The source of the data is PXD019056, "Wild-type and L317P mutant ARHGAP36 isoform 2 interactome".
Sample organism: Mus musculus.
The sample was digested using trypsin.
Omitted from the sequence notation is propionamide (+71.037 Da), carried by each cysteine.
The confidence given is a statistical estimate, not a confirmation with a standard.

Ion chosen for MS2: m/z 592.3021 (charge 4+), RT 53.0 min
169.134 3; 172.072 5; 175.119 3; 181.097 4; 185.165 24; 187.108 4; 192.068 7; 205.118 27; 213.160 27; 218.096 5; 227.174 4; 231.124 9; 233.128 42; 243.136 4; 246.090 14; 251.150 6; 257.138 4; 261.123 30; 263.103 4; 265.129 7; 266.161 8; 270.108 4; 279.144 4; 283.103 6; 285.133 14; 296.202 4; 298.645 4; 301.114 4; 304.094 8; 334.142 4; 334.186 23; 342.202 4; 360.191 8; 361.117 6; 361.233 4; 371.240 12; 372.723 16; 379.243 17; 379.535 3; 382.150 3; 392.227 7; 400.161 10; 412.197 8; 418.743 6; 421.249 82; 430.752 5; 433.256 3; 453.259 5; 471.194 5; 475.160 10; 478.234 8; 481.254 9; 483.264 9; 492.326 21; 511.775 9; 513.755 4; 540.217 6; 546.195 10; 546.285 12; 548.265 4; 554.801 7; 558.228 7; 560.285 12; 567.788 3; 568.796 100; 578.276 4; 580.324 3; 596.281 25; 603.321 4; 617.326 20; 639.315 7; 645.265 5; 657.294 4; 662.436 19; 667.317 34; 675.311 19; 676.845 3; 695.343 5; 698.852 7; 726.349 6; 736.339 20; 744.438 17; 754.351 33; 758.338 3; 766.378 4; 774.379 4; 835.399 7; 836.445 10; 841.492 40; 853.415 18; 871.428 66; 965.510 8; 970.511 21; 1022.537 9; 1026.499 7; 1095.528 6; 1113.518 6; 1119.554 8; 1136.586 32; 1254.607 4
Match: KHIIVACEGNPYVPVHFDASV
Match probability: 99%
Also possible: none found
Mods: only the fixed ones | Elemental formula: C108H164N28O30S | Calculated mass: 2365.1889 Da | Precursor error: -4.0 ppm | Share of listed intensity explained: 49% | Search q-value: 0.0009 | Source protein: Ribonuclease pancreatic (RNASE1, P61823) | Location: 130-150 | Protein's organism: Bos taurus | Precursor neutral mass: 2365.179 Da | Cleavage: one end was not made by the enzyme
Fragment annotation: 187.108: y2-H2O | 205.118: y2 | 266.161: b2 | 283.103: int EGN-H2O | 296.202: b5²⁺ | 301.114: int EGN | 334.142: int FDA | 334.186: int PVH | 360.191: int PYV | 361.117: int CEG | 361.233: b3-H2O | 379.243: b3 | 379.535: b10³⁺ | 400.161: int HFD | 418.743: b7²⁺ | 433.256: int VPVH | 471.194: int HFDA | 475.160: int CEGN | 481.254: int PVHF | 483.264: b8²⁺ | 492.326: b4 | 511.775: b9²⁺ | 560.285: b10-NH3²⁺ | 568.796: b10²⁺ | 596.281: int PVHFD | 617.326: b11²⁺ | 657.294: y6-H2O | 662.436: b6 | 667.317: int PVHFDA | 675.311: y6 | 698.852: b12²⁺ | 774.379: y7 | 853.415: y8-H2O | 871.428: y8 | 965.510: b8 | 970.511: y9 | 1022.537: b9 | 1119.554: y20²⁺ | 1136.586: b10